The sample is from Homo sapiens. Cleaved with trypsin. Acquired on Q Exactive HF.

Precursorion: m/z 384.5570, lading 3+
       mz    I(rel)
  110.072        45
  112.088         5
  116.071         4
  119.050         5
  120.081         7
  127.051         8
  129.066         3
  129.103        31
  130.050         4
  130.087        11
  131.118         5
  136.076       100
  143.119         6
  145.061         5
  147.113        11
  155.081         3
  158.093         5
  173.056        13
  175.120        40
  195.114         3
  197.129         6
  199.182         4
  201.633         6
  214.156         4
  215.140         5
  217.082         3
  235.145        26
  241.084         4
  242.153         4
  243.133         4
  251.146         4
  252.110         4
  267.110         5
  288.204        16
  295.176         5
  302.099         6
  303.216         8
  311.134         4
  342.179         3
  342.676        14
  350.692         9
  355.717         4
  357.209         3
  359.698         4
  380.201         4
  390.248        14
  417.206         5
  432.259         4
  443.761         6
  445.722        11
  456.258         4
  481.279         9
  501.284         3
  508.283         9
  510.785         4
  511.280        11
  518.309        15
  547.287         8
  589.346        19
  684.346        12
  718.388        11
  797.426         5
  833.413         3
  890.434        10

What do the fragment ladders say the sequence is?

The neutral mass is 1150.649 Da for the 3+ precursor at m/z 384.5570.

y ions in order from the C-terminus, measured from water plus a proton (19.018):
y1 175.120: +156.102 = R
y2 303.216: +128.096 = K
y3 432.259: +129.043 = E
y4 547.287: +115.028 = D
y5 684.346: +137.059 = H
y6 797.426: +113.080 = L/I
Step from the last y ion to MH+: 354.23 = unidentified residues

The steps fix <gap 354.23>LHDEKR, where a mass stands for residues that they leave open. I and L are not distinguished.

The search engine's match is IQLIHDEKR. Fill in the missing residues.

IQL accounts for the 354.23 gap (calc. 354.227).
The whole peptide comes to 1150.646 Da, against 1150.649 measured.

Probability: 99%
Interpreted peaks: [(110.072, "imm(H)"), (175.120, "y1+"), (342.676, "y5++"), (684.346, "y5+"), (511.280, "y8-NH3++"), (547.287, "y4+"), (303.216, "y2+"), (797.426, "y6+"), (158.093, "y1-NH3+"), (112.088, "imm(R-NH3)"), (432.259, "y3+"), (510.785, "y8-H2O++"), (242.153, "b2+"), (214.156, "a2+")]